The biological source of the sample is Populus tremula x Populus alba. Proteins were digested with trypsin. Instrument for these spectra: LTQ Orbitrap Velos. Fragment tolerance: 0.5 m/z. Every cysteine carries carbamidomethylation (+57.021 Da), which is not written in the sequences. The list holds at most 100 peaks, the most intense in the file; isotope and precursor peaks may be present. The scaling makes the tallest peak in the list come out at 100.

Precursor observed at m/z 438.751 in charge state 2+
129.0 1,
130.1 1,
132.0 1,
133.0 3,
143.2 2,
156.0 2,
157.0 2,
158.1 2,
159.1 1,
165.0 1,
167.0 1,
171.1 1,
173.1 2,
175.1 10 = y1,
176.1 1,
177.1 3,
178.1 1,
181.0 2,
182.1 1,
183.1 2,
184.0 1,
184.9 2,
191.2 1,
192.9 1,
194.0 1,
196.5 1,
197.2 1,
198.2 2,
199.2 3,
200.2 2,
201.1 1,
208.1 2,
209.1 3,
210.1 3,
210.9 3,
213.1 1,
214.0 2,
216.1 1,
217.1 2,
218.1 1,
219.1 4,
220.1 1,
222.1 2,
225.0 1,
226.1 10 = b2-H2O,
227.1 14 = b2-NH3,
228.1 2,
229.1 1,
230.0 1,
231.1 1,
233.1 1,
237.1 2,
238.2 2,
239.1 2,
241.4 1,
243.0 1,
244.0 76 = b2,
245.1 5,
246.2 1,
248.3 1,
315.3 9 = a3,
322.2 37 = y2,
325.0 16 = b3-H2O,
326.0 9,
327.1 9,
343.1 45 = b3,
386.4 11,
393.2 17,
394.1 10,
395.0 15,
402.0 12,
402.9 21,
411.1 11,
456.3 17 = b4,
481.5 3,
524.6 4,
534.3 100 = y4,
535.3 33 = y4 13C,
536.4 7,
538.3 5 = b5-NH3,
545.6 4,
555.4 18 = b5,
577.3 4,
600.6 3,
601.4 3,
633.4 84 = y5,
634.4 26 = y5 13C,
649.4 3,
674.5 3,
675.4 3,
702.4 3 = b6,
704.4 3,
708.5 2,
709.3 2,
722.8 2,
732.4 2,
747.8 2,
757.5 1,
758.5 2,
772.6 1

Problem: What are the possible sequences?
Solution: DQVLVFR (confidence 98%)

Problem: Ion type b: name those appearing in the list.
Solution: b2, b3, b4, b5 and b6.

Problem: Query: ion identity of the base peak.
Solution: The ion y4 gives the peak at m/z 534.3; it corresponds to the last 4 residues (LVFR), charge 1+.

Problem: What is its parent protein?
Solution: Uncharacterized protein (POPTR_009G007800v4, A0ACC0SFP6, Populus trichocarpa), residues 366 to 372 (not unique: other genes encoding it, 2).

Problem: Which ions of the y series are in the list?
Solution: y1, y2, y4 and y5.